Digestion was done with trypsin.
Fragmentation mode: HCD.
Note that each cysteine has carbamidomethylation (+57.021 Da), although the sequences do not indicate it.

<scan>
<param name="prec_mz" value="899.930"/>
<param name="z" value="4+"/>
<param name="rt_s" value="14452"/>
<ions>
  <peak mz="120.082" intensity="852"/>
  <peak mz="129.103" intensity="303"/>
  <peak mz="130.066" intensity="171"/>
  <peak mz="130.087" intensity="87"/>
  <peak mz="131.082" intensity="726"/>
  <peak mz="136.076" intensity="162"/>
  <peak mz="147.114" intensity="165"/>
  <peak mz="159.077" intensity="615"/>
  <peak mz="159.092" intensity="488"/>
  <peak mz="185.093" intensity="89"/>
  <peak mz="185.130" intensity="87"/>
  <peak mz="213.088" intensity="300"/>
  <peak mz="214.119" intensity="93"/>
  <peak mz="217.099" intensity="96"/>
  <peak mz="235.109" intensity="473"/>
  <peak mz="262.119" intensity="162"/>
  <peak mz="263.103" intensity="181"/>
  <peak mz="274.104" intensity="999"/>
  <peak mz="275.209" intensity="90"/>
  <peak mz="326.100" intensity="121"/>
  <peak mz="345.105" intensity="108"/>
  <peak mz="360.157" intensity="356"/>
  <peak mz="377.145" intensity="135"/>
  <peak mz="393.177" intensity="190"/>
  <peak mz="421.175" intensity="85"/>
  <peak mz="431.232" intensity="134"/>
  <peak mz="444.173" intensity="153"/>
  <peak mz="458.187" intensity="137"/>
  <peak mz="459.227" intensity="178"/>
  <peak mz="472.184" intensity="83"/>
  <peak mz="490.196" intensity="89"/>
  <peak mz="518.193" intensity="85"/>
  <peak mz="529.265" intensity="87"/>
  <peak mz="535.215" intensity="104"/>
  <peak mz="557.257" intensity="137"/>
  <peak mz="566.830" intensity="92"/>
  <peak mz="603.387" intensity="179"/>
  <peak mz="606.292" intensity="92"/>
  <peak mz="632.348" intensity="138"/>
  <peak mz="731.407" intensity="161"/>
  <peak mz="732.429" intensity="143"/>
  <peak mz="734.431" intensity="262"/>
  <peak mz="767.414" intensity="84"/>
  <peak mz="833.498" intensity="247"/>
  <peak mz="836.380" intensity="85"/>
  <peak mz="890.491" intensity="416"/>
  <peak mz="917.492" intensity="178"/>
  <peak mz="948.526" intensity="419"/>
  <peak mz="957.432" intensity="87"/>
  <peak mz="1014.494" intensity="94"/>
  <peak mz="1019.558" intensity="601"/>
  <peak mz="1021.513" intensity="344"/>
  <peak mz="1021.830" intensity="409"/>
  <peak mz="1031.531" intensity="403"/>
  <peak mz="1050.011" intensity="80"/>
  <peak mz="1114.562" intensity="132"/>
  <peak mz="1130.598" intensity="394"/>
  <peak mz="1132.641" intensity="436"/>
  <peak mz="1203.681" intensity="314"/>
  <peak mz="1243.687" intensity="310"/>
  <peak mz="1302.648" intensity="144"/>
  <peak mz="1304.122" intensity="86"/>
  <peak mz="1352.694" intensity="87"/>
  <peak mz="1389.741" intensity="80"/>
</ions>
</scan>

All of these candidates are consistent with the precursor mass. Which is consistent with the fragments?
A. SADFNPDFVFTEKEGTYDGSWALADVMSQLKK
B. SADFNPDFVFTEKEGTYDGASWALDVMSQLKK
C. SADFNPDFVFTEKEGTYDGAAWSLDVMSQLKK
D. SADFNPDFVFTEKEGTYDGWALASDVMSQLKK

Choice A, SADFNPDFVFTEKEGTYDGSWALADVMSQLKK.

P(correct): 99%
Fragment annotation: 120.082 immonium F | 129.103 y1-H2O | 130.087 y1-NH3 | 131.082 a2 | 136.076 immonium Y | 147.114 y1 | 159.077 b2 | 159.092 immonium W | 185.093 internal PD-CO | 185.130 internal AL | 213.088 internal PD | 235.109 internal DF-CO | 262.119 internal FN | 263.103 internal DF | 274.104 b3 | 275.209 y2 | 360.157 internal PDF | 377.145 internal DFN | 393.177 a4 | 421.175 b4 | 459.227 internal PDFV | 518.193 b5-NH3 | 535.215 b5 | 566.830 y10++ | 603.387 y5 | 606.292 internal PDFVF | 734.431 y6 | 767.414 y14++ | 833.498 y7 | 948.526 y8 | 1019.558 y9 | 1021.513 y27+++ | 1050.011 y19++ | 1132.641 y10 | 1203.681 y11 | 1302.648 y23++ | 1389.741 y12